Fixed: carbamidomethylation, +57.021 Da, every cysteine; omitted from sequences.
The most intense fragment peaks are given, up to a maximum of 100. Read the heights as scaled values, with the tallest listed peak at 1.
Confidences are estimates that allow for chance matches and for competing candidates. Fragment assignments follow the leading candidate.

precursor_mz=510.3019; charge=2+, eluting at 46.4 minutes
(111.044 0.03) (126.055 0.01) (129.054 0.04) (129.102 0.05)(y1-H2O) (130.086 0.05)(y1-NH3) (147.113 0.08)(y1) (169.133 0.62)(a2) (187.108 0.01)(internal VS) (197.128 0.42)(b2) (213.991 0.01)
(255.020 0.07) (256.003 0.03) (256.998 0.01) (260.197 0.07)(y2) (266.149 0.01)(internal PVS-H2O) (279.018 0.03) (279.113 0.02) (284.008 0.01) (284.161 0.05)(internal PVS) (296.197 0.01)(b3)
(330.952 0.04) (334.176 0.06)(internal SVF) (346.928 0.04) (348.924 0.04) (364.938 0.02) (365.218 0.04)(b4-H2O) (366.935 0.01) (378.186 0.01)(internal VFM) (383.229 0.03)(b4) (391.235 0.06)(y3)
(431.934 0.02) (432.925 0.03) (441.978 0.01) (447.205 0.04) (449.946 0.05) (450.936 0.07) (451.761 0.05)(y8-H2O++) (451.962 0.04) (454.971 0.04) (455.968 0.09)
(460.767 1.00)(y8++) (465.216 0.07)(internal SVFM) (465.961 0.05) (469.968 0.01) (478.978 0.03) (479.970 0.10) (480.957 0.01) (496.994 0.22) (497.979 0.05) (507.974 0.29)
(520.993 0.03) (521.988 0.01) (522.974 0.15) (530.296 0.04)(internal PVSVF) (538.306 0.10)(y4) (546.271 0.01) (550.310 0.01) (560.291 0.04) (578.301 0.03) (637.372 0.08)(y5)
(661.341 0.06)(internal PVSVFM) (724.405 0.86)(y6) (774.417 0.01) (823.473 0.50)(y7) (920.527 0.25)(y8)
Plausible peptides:
  VPVSVFMLK	high
Mods: none
Theoretical neutral mass: 1018.5885 Da
Matched intensity: 71%
Bonds covered: 8 of 8
Taxon: Homo sapiens

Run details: Derived from Homo sapiens. Fragment ions were generated by HCD.